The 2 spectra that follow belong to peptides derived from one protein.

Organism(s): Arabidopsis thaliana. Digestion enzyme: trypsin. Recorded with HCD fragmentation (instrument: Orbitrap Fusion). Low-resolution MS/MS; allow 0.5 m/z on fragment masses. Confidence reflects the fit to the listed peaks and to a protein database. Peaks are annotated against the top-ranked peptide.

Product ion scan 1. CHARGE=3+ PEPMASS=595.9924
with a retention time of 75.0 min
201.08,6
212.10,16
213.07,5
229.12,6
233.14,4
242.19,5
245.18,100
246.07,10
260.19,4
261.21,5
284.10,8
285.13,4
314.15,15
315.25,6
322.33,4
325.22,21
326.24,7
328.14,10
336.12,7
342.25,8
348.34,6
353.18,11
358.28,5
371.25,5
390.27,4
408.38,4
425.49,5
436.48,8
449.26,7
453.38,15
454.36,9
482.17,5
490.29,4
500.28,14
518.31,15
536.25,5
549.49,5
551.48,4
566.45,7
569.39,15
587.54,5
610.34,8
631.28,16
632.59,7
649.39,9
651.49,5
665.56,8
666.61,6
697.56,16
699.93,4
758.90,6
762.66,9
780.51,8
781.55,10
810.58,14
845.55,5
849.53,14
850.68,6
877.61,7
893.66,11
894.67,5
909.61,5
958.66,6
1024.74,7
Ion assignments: 245.18 y2 +PE, 358.28 y3 +L, 569.39 y5 +PN, 697.56 y6 +K, 810.58 y7 +L, 909.61 y8 +V, 1024.74 y9 +D, 201.08 b2 +EA, 536.25 b5 +TSF, 649.39 b6 +L, 325.22 b6^2+, 877.61 b8 +LD, 371.25 b4-H2O, 518.31 b5-H2O, 762.66 b14-H2O^2+ or b7
Suggested sequence: EATSFLLDVLKPNLPE
Probability correct: 0.99
Runners-up: none found

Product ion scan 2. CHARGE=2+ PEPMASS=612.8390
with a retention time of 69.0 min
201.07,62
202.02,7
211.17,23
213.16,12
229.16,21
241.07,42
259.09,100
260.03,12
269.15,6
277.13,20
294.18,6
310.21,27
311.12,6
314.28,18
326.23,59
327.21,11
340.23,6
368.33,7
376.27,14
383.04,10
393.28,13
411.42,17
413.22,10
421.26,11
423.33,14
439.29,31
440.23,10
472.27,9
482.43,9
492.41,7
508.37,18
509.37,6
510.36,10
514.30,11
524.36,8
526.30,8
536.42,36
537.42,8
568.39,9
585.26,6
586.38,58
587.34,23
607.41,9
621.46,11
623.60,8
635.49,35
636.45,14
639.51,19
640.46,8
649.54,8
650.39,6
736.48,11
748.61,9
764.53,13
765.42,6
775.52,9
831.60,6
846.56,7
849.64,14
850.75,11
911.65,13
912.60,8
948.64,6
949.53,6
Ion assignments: 277.13 y2 +EE, 376.27 y3 +V, 586.38 y5 +PL, 911.65 y8 +PVE, 201.07 b2 +SL, 314.28 b3 +L, 411.42 b4 +P, 510.36 b5 +V, 639.51 b6 +E, 736.48 b7 +P, 849.64 b8 +L, 948.64 b9 +V, 568.39 y5-H2O, 393.28 b4-H2O, 492.41 b5-H2O, 621.46 b6-H2O, 831.60 b8-H2O, 482.43 a5, 587.34 y5 isotope, 640.46 b6 isotope, 912.60 y8 isotope
Suggested sequence: SLLPVEPLVEE
Probability correct: 0.99
Runners-up: none found

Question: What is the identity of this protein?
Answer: Clathrin heavy chain 2 (CHC2, Q0WLB5).